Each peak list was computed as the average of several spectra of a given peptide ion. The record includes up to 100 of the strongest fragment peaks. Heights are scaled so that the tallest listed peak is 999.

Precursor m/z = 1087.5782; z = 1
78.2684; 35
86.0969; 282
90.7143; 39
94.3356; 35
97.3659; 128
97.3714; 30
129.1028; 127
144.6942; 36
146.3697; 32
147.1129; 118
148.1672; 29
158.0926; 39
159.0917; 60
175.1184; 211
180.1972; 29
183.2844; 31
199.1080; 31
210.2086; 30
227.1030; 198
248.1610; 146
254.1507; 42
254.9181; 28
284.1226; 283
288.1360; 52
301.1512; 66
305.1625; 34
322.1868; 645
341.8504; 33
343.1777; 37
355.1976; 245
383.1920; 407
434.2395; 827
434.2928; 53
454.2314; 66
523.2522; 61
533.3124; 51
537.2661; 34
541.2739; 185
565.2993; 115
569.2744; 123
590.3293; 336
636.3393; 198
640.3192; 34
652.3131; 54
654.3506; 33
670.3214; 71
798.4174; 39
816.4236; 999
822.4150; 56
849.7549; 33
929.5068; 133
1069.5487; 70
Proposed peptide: ASIPEGVWTK
Conf.: high
Mods: none; Bonds covered: 7 of 9; Protein match: Acetyl-coenzyme A carboxylase carboxyl transferase subunit beta (accD, P0A9Q5); Residues: 17-26; Taxon: Escherichia coli
Peak annotations: 147.1129 is y(1) | 248.1610 is y(2) | 434.2395 is y(3) | 533.3124 is y(4) | 590.3293 is y(5) | 816.4236 is y(7) | 929.5068 is y(8) | 654.3506 is b(7) | 129.1028 is y(1)-H2O | 798.4174 is y(7)-H2O | 537.2661 is b(6)-H2O | 636.3393 is b(7)-H2O | 822.4150 is b(8)-H2O | 199.1080 is int PE-CO | 227.1030 is int PE | 284.1226 is int PEG | 288.1360 is int WT | 343.1777 is int GVW | 383.1920 is int PEGV | 569.2744 is int PEGVW | 670.3214 is int PEGVWT | 86.0969 is imm(L/I) | 159.0917 is imm(W)

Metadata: The biological material was derived from Escherichia coli. Tandem mass spectra were obtained by HCD.